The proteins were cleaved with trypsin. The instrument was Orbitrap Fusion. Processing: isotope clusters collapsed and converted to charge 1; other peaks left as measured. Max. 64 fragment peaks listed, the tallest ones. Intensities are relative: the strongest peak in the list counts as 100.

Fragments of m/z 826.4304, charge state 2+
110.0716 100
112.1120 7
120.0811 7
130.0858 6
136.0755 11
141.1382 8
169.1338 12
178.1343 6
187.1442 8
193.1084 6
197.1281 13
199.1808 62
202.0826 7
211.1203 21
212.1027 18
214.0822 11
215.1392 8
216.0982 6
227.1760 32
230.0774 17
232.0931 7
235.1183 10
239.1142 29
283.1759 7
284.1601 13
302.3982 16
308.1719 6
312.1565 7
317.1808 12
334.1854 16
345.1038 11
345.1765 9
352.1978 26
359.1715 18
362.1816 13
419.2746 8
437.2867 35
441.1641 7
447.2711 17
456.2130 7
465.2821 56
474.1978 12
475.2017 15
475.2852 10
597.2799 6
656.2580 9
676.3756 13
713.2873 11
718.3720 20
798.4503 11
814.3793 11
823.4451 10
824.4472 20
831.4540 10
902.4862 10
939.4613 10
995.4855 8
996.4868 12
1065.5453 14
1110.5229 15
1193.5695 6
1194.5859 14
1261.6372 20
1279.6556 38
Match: SSGLLEYALGADAGSLK 90%
Mods: none
Formula: C72H118N18O26
Mass error: -0.1 ppm
Explained intensity: 14%
Bond coverage: 8 of 16
Matched peaks:
- y5, 475.2852
- y8, 718.3720
- y9, 831.4540
- y10, 902.4862
- y11, 1065.5453
- y12, 1194.5859
- b3, 232.0931
- b4, 345.1765
- y1-NH3, 130.0858
- b3-H2O, 214.0822
- a4, 317.1808
- imm(Y), 136.0755